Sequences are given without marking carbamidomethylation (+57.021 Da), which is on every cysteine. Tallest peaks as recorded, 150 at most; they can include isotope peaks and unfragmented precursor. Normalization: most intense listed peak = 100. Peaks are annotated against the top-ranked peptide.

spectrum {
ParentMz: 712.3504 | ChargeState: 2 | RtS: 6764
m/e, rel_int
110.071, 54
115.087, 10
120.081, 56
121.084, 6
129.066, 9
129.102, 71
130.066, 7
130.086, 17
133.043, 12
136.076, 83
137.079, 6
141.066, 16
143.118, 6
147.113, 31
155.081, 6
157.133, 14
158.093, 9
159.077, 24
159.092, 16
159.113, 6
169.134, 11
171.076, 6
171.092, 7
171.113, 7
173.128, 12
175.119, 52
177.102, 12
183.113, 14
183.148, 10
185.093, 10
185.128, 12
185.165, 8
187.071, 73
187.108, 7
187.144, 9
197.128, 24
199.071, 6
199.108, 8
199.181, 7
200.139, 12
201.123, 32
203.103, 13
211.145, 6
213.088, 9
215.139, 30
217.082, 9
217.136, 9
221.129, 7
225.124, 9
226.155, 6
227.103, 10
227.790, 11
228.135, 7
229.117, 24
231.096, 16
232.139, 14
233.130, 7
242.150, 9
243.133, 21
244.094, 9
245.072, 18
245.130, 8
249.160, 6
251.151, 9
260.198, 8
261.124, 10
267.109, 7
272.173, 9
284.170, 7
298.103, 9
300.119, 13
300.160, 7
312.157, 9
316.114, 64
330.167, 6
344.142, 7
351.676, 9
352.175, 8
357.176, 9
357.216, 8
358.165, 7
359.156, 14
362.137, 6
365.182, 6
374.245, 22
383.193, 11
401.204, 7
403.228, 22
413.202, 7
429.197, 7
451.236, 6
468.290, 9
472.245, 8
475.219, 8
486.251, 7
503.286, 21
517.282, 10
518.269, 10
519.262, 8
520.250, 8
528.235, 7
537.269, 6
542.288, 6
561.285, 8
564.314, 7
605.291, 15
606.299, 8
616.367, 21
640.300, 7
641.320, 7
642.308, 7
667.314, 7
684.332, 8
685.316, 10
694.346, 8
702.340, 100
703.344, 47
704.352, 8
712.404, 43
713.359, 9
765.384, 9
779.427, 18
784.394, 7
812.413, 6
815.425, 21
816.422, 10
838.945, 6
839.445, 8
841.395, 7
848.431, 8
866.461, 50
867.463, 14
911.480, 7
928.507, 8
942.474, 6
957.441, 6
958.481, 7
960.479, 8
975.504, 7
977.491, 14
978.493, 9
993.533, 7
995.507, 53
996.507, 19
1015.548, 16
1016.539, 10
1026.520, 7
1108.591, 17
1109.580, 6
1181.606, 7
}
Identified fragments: y1 +K 147.11, y2 +L 260.20, y3 +N 374.25, y4 +E 503.29, y5 +L 616.37, y6 +Y 779.43, y7 +S 866.46, y8 +E 995.51, y9 +I 1108.59, b2 +AD 187.07, b3 +E 316.11, b4 +I 429.20, y1-H2O 129.10, y1-NH3 130.09, y3-NH3 357.22, y4-NH3 486.25, y8-H2O 977.49, b3-H2O 298.10, a2 159.08, a4 401.20, int IES-H2O 312.16, int IES 330.17, int LEN 357.18, immonium Y 136.08, immonium Y M+1 137.08, y7 M+1 867.46, y8-H2O M+1 978.49, y8 M+1 996.51
Call: ADEIESYLENLK (almost certain)
Mods: none
Theoretical neutral mass: 1422.6878 Da
Precursor mass error: -1.1 ppm
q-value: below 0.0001
Species: Mus musculus
Neutral mass: 1422.686 Da
Residues whose order the peaks leave open: A1-D2

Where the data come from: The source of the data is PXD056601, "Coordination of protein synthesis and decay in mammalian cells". organism=Mus musculus. Enzymatic digestion was performed using trypsin. The peptide ions were fragmented by HCD; the mass spectrometer was Orbitrap Exploris 480.